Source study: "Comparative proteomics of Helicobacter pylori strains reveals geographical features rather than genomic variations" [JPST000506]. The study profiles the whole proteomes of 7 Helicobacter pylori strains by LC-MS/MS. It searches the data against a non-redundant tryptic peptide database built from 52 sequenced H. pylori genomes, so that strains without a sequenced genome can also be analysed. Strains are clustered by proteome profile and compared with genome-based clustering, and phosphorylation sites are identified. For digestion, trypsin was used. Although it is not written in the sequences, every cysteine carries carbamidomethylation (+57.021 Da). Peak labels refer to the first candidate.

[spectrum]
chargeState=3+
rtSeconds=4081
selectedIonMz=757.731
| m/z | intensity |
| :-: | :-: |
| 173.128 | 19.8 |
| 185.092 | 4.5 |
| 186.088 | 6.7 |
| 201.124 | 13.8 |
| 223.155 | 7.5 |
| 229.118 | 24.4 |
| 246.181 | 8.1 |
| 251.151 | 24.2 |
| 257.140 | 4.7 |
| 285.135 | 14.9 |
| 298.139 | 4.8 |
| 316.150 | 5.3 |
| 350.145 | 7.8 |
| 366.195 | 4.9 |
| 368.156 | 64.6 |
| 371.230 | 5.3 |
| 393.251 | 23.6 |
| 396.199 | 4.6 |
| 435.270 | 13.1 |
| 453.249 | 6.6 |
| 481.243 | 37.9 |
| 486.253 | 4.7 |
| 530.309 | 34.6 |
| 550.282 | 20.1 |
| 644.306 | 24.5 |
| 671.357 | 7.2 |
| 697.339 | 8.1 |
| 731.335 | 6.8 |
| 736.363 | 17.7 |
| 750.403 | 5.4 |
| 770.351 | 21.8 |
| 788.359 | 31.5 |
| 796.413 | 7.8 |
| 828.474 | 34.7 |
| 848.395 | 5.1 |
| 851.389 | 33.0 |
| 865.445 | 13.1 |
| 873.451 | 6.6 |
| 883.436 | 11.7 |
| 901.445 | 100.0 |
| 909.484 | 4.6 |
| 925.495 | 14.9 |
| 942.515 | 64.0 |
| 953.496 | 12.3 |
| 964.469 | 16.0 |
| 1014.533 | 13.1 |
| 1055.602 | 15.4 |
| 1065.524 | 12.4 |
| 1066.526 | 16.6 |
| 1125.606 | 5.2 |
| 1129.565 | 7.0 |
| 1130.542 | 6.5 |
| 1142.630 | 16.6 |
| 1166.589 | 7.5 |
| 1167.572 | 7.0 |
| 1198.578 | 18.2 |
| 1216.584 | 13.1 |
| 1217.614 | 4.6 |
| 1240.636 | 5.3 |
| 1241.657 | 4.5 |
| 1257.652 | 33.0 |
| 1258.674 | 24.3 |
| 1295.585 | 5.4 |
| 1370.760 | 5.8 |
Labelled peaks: int. SL-CO 173.128, int. NA 186.088, int. SL 201.124, int. HL-CO 223.155, int. ID 229.118, y2 246.181, int. HL 251.151, y4-NH3^2 257.140, int. HF 285.135, int. IDS-H2O 298.139, int. IDS 316.150, b3-H2O 350.145, b3 368.156, int. SGLI 371.230, y3 393.251, a4 453.249, b4 481.243, y4 530.309, b5 644.306, b6 731.335, b7-H2O 770.351, b7 788.359, y7 828.474, a8 873.451, b8-H2O 883.436, b8 901.445, y8-NH3 925.495, y8 942.515, b9 1014.533, y9 1055.602, y10-NH3 1125.606, b10 1129.565, y10 1142.630, b11-H2O 1198.578, b11 1216.584, y11-NH3 1240.636, y11-NH3+i 1241.657, y11 1257.652, y11+i 1258.674, y12 1370.760
Best hit: TEHLYSGLIDSLNANLHFVK
Assignment confidence: 99%
Calculated mass: 2270.1695 Da; Matched intensity: 77%; Bond coverage: 14 of 19; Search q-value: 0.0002; Precursor neutral mass: 2270.171 Da